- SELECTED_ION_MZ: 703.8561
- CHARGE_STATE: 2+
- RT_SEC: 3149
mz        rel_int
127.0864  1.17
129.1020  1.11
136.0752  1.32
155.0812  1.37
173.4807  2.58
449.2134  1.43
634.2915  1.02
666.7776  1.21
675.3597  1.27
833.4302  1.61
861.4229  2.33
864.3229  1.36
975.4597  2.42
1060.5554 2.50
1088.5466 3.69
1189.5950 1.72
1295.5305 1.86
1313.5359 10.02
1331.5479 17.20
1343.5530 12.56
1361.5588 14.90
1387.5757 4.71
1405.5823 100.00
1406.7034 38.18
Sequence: ASFGRDAGVGGLTQA
ID confidence: 90%
Elemental formula: C59H95N19O21 | Calculated monoisotopic mass: 1405.6950 Da | Cleavages seen: 5 of 14 | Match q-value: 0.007 | Protein: Transcription factor E2-alpha (TCF3, P15923) | Species: Homo sapiens | Precursor neutral mass: 1405.698 Da
Ions assigned: 634.2915 -> b6, 833.4302 -> a9, 861.4229 -> b9, 975.4597 -> b11, 1060.5554 -> a12, 1088.5466 -> b12, 1189.5950 -> b13, 1406.7034 -> p

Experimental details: Sample: Homo sapiens. Recorded for this sample: run type: fraction series; strain: SK-N-MC expressing HLA-A*02:01; material: cells; health: Ewing sarcoma; treatment: untreated; extract: HLA class I peptides (bb7.2 immunoprecipitation); fraction: 7. These peptides were analyzed without prior protease digestion. Spectra were acquired on Orbitrap Fusion.